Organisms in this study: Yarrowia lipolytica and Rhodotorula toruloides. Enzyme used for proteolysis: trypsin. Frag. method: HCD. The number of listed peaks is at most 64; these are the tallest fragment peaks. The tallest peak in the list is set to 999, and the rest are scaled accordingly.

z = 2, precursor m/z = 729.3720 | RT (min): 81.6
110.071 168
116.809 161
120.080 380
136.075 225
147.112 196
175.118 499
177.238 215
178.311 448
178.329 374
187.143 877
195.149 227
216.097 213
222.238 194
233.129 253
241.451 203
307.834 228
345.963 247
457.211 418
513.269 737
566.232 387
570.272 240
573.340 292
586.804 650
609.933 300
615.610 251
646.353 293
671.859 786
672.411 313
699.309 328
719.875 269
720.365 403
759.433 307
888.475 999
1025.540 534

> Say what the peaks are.
110.071: imm(H)
120.080: imm(F)
175.118: y1
513.269: y9++
570.272: b5
586.804: y10++
646.353: y6
671.859: y12++
699.309: b6
720.365: precursor-H2O++
759.433: y7
888.475: y8
1025.540: y9

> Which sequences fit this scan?
1. DGLFHELASVVDR	99%

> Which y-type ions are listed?
y1, y6, y7, y8, y9, y10 and y12.

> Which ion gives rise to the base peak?
At m/z 888.475: y8, corresponding to the last 8 residues (ELASVVDR), charge 1+.

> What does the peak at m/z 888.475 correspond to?
Assignment for m/z 888.475: y8, i.e. the last 8 residues (ELASVVDR), charge 1+.